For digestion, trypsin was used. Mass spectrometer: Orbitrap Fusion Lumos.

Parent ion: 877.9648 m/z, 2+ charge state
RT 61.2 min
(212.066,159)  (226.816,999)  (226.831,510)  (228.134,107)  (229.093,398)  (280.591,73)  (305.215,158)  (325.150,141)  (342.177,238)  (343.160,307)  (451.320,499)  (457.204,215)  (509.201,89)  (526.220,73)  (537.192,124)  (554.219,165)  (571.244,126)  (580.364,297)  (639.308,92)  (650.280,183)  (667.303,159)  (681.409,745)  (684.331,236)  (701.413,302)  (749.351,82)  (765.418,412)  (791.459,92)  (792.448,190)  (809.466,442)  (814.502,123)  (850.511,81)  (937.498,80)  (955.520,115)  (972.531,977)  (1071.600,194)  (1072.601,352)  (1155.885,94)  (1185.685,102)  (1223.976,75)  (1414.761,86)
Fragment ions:
451.32	y1
580.36	y2
681.41	y3
809.47	y4
972.53	y5
1071.60	y6
229.09	b2
342.18	b3
457.20	b4
571.24	b5
684.33	b6
791.46	y4-18
792.45	y4-17
212.07	b2-17
325.15	b3-17
554.22	b5-17
667.30	b6-17
228.13	NL internal
343.16	NLD internal
305.22	cleaved tag
Peptide matches:
1. NNLDNLVYQTEK(+304.21): very strong
Chemical formula: C70[13C]7H124N18[15N]2O26
Calculated monoisotopic mass: 1753.9171 Da
Intensity explained: 59%
Bond coverage: 10 of 11
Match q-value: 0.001
From protein: Chaperone protein DnaK (dnaK, Q6MNF8)
Residues: 529-540
Neutral mass: 1753.915 Da